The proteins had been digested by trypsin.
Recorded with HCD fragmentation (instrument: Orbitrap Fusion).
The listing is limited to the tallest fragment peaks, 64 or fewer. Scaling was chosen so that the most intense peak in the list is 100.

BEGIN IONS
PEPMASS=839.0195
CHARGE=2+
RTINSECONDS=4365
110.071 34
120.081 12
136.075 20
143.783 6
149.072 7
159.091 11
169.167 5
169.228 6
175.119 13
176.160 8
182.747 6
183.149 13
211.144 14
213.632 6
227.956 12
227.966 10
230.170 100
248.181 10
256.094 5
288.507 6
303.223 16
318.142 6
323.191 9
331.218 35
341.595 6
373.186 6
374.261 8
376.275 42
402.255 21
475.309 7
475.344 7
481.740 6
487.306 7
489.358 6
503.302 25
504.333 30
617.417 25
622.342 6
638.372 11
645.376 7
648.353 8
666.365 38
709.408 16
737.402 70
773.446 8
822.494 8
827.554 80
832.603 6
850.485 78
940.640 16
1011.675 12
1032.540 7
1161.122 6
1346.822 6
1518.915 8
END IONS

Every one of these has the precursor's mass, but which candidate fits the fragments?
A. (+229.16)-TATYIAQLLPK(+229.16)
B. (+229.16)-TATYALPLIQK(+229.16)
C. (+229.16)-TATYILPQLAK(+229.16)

Option B.

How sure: firm, 99%
Labelled peaks: {"376.28": "y1", "504.33": "y2", "617.42": "y3", "827.55": "y5", "940.64": "y6", "1011.68": "y7", "1346.82": "y10", "331.22": "b1", "402.26": "b2", "503.30": "b3", "666.37": "b4", "737.40": "b5", "850.49": "b6", "487.31": "y2-NH3", "648.35": "b4-H2O", "303.22": "a1", "374.26": "a2", "475.31": "a3", "638.37": "a4", "709.41": "a5", "822.49": "a6", "183.15": "internal LP-CO", "211.14": "internal LP", "136.08": "imm. Y", "230.17": "cleaved tag"}